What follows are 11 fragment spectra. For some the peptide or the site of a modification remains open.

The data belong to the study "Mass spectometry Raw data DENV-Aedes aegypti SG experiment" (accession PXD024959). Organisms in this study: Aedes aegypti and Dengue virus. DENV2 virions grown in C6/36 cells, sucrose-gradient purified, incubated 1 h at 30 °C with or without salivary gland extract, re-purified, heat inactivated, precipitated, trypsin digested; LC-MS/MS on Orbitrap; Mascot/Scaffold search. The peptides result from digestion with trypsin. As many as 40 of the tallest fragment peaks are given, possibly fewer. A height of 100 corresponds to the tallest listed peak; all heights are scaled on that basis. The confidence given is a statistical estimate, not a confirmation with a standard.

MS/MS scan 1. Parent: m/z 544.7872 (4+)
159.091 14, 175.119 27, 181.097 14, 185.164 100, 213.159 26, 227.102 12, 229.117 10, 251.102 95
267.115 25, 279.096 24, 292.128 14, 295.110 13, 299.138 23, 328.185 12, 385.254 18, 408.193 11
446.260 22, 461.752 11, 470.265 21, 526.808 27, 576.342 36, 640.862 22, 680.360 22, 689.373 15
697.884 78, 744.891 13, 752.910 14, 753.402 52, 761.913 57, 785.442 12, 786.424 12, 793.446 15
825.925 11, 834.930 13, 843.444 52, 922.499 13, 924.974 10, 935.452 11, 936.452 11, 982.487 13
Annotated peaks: y1 +R 175.119, y3 +PL 385.254, y7++ 470.265, y8++ +L 526.808, y9++ +V 576.342, y10++ +E 640.862, y11++ +N 697.884, y12++ +Q 761.913, y13++ +Y 843.444, y14++ +Y 924.974, y15++ +D 982.487, b2 +VL 213.159, b3 +D 328.185, y6-NH3 785.442, y7-NH3 922.499, y7-NH3++ 461.752, y11-NH3++ 689.373, y12-H2O++ 752.910, y12-NH3++ 753.402, y13-NH3++ 834.930, b15-NH3++ 936.452, a2 185.164, int. LD 229.117, int. DY-CO 251.102, int. DY 279.096, int. YQ 292.128
Possible identities:
  VLDYYQNEVLHFNRPLR, probability 0.99
Error: -1.3 ppm
Backbone bonds with an ion: 11 of 16
Residues the ladder does not order: V1-L2, H11-R14, P15-L16

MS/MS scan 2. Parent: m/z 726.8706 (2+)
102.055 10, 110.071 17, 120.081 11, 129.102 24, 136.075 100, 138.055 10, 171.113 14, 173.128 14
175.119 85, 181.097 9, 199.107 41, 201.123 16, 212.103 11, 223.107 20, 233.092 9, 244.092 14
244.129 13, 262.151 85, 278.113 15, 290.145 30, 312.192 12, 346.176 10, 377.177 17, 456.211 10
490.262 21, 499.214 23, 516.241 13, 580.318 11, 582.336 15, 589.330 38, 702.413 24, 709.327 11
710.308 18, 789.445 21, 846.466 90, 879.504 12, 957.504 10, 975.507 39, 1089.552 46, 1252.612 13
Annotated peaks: y1 +R 175.119, y2 +S 262.151, y3 +D 377.177, y4 +I 490.262, y5 +V 589.330, y6 +I 702.413, y7 +S 789.445, y8 +G 846.466, y9 +E 975.507, y10 +N 1089.552, y11 +Y 1252.612, b2 +LS 201.123, y9-H2O 957.504, b3-H2O 346.176, a2 173.128, int. NE 244.092, int. YN 278.113, Imm-E 102.055, Imm-Y 136.075
Possible identities:
  LSYNEGSIVIDSR, probability 0.99
Error: +0.7 ppm
Backbone bonds with an ion: 11 of 12
Residues the ladder does not order: L1-S2

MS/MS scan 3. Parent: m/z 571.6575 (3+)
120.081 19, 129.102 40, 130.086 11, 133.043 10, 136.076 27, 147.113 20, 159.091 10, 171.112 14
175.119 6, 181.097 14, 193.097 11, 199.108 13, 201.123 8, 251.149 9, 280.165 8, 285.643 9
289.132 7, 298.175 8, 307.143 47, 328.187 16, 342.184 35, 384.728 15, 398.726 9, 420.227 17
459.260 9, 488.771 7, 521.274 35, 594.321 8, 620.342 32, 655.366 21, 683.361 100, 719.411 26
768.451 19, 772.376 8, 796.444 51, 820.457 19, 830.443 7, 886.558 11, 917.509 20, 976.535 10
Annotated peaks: y1 +K 147.113, y2 +C(cam) 307.143, y3 +L 420.227, y4 +T 521.274, y5 +V 620.342, y6 +V 719.411, y7 +T 820.457, y8 +P 917.509, y8++ 459.260, b2 +LH 251.149, b5 +RFE 683.361, b5++ 342.184, b6 +I 796.444, b6++ 398.726, y1-H2O 129.102, y1-NH3 130.086, y2-H2O 289.132, b8-H2O 976.535, b8-H2O++ 488.771, a5 655.366, a6 768.451, int. PT-CO 171.112, int. PT-H2O 181.097, int. PT 199.108, int. TV 201.123, int. PTV-H2O 280.165, int. PTV 298.175, Imm-F 120.081, Imm-C(cam) 133.043
Possible identities:
  LHRFEIPTVVTLC(cam)K, probability 0.99
Error: +3.7 ppm
Backbone bonds with an ion: 10 of 13
Residues the ladder does not order: L1-H2, R3-E5

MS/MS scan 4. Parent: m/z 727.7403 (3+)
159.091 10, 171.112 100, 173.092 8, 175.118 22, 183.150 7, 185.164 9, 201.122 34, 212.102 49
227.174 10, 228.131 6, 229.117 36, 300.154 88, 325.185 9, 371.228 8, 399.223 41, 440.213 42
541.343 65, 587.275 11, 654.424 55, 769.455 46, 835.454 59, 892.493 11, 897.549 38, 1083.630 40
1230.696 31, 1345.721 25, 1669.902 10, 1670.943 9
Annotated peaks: y1 +R 175.118, y5 541.343, y6 +L 654.424, y7 +D 769.455, y8 +K 897.549, y9 +W 1083.630, y10 +F 1230.696, y11 +D 1345.721, y14 +PNL 1669.902, y14++ 835.454, b2 +GI 171.112, b3 +E 300.154, b4 +V 399.223, a4 371.228, int. EV-CO 201.122, int. PN 212.102, int. EV 229.117, int. IPN 325.185, int. PNLD 440.213, Imm-W 159.091
Possible identities:
  GIEVIPNLDFWKDLPGLVR, probability 0.99
Error: -0.1 ppm
Backbone bonds with an ion: 12 of 18
Protein: Uncharacterized protein (5568552, Q17M86)
Residues the ladder does not order: G1-I2, P6-L8, P15-V18

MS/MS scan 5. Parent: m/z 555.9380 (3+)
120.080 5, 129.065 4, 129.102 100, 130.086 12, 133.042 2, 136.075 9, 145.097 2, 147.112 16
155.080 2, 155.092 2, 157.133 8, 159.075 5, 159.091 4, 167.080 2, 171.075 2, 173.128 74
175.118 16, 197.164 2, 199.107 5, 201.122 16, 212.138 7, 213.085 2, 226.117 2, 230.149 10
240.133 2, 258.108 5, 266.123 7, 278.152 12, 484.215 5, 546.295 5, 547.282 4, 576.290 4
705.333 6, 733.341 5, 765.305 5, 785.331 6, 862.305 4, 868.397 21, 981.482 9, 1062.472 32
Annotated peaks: y1 +K 147.112, y2 +M 278.152, y6 765.305, y9 +PTV 1062.472, y13++ 733.341, b2 +SL 201.122, y1-H2O 129.102, y1-NH3 130.086, a2 173.128
Possible identities:
  SLSSTKPTVNEEDMK, probability 0.90
Error: -0.3 ppm
Backbone bonds with an ion: 5 of 14
Residues the ladder does not order: S1-L2, S3-K6, P7-V9, N10-D13

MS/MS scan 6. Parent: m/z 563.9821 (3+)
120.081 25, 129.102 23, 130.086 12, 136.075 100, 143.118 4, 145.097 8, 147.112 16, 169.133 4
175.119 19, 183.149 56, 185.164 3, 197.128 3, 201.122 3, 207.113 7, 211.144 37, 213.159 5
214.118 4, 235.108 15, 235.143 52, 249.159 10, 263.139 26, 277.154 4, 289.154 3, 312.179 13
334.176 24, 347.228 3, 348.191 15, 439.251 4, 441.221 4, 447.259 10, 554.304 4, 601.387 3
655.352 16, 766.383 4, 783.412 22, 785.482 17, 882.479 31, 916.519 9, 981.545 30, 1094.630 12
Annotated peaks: y1 +R 175.119, y2 +H 312.179, y3 +E 441.221, y4 +L 554.304, y5 +T 655.352, y6 +Q 783.412, y7 +V 882.479, y8 +V 981.545, y9 +I 1094.630, b2 +VY 263.139, y6-NH3 766.383, a2 235.143, int. IV-CO 185.164, int. AY-CO 207.113, int. IV 213.159, int. AY 235.108, int. YI-CO 249.159, int. YI 277.154, int. YVA 334.176, int. AYI 348.191, int. VAYI 447.259, Imm-Y 136.075
Possible identities:
  VYVAYIVVQTLEHR, probability 0.99
Error: -0.3 ppm
Backbone bonds with an ion: 10 of 13
Residues the ladder does not order: V1-Y2, V3-Y5

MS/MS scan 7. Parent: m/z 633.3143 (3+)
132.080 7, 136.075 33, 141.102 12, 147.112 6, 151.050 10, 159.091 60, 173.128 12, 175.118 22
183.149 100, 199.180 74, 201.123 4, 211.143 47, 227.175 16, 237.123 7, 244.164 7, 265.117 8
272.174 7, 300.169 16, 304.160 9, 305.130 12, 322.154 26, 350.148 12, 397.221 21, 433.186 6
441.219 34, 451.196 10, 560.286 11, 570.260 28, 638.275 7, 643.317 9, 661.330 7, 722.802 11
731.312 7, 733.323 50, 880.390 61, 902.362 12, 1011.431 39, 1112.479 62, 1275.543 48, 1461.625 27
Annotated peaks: y1 +R 175.118, y2 +E 304.160, y3 +H 441.219, y4 +E 570.260, y5 +Y 733.323, y6 +F 880.390, y7 +M 1011.431, y8 +T 1112.479, y9 +Y 1275.543, y9++ 638.275, y10 +W 1461.625, y10++ 731.312, b2 +LL 227.175, y10-NH3++ 722.802, a2 199.180, int. LP-CO 183.149, int. LP 211.143, int. YT-CO 237.123, int. YT 265.117, int. LW-CO 272.174, int. LW 300.169, int. WY-CO 322.154, int. WY 350.148, int. PLW 397.221, int. WYT-H2O 433.186, int. WYT 451.196, int. PLWY 560.286, int. PLWYT 661.330, Imm-Y 136.075, Imm-W 159.091
Possible identities:
  LLPLWYTMFYEHER, probability 0.99
Error: -1.2 ppm
Backbone bonds with an ion: 11 of 13
Residues the ladder does not order: P3-L4

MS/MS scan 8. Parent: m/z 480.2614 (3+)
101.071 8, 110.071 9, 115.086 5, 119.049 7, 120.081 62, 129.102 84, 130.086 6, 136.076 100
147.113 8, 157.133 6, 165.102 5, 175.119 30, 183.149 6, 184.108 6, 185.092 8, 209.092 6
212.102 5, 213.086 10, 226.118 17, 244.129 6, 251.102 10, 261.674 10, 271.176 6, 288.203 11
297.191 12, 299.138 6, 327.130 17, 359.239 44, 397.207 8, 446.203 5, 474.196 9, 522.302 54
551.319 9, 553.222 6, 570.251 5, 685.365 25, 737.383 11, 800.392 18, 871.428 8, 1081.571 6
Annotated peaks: y1 +R 175.119, y2 +L 288.203, y3 +A 359.239, y4 +Y 522.302, y5 +Y 685.365, y6 +D 800.392, y7 +A 871.428, y9 +PL 1081.571, y2-NH3 271.176, b2-H2O 212.102, b2-NH3 213.086, b5-NH3 551.319, b7-NH3 737.383, a1 101.071, int. PLAD 397.207, Imm-Y 136.076
Possible identities:
  QTKPLADYYALR, probability 0.99
Error: +0.5 ppm
Backbone bonds with an ion: 8 of 11
Protein: Adenylate kinase (Adk2, Q1HQK0)
Residues the ladder does not order: Q1-K3, P4-L5

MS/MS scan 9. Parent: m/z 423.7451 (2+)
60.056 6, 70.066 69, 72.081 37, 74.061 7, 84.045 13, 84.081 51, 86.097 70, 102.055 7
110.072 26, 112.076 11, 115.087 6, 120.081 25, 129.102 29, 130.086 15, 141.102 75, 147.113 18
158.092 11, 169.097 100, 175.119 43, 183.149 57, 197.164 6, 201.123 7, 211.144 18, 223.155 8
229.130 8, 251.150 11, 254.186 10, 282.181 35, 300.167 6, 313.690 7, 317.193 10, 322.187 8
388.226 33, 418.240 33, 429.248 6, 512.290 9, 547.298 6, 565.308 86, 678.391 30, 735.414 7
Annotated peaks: y1 +R 175.119, y2 +F 322.187, y4 +KD 565.308, y5 +L 678.391, y6++ +P 388.226, b2 +AP 169.097, b3 +L 282.181, y1-NH3 158.092, y4-H2O 547.298, a2 141.102, a3 254.186, int. PL-CO 183.149, int. PL 211.144, Imm-P 70.066, Imm-K-NH3 84.081, Imm-L/I 86.097, Imm-F 120.081
Possible identities:
  APLKDFR, probability 0.95
Error: -0.3 ppm
Backbone bonds with an ion: 5 of 6
Residues the ladder does not order: K4-D5

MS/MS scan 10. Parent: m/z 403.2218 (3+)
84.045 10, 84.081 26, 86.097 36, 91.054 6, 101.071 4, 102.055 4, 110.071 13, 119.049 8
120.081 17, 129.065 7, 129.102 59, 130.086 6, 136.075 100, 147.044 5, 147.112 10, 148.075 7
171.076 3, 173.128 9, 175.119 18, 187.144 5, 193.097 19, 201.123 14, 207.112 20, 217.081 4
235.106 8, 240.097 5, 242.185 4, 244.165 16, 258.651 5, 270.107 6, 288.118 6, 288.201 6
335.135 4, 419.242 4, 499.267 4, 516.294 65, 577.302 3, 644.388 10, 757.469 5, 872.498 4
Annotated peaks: y1 +R 175.119, y2 +L 288.201, y3 +M 419.242, y4 +P 516.294, y4++ 258.651, y5 +K 644.388, y6 +L 757.469, y7 +D 872.498, b2 +YA 235.106, y4-NH3 499.267, a2 207.112, int. TD 217.081, int. LK 242.185, int. ATD-H2O 270.107, int. ATD 288.118, Imm-K-NH3 84.081, Imm-L/I 86.097, Imm-Y 136.075
Possible identities:
  YATDLKPMLR, probability 0.99
Error: +0.4 ppm
Backbone bonds with an ion: 8 of 9
Residues the ladder does not order: Y1-A2

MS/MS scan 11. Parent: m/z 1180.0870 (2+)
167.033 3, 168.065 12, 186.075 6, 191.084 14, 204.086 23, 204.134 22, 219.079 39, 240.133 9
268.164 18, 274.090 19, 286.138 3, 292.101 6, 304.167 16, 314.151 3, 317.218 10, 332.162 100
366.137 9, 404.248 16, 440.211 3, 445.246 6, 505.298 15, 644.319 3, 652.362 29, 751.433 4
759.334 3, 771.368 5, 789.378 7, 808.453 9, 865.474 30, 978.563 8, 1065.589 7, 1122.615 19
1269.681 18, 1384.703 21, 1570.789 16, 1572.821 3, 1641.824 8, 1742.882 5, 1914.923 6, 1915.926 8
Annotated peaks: y2 +GK 204.134, y3 +I 317.218, y4 +S 404.248, y5 +T 505.298, y6 +F 652.362, y7 +V 751.433, y8 +G 808.453, y9 +G 865.474, y10 +L 978.563, y11 +S 1065.589, y12 +G 1122.615, y13 +F 1269.681, y14 +D 1384.703, y15 +W 1570.789, y16 +A 1641.824, y17 +T 1742.882, y19 +GD 1914.923, b2 +M(ox)A 219.079, b3 +I 332.162, b4 +L 445.246, b8 789.378, b3-CH4SO 268.164, b3-H2O 314.151, b8-H2O 771.368, a2 191.084, a3 304.167, int. LGD 286.138, y19 iso1 1915.926
Possible identities:
  M(ox)AILGDTAWDFGSLGGVFTSIGK, probability 0.35
  M(ox)AILGDTAWDFGSLGGVFTSLGK, probability 0.30
  M(ox)AILGDTAWDFGSIGGVFTSIGK, probability 0.30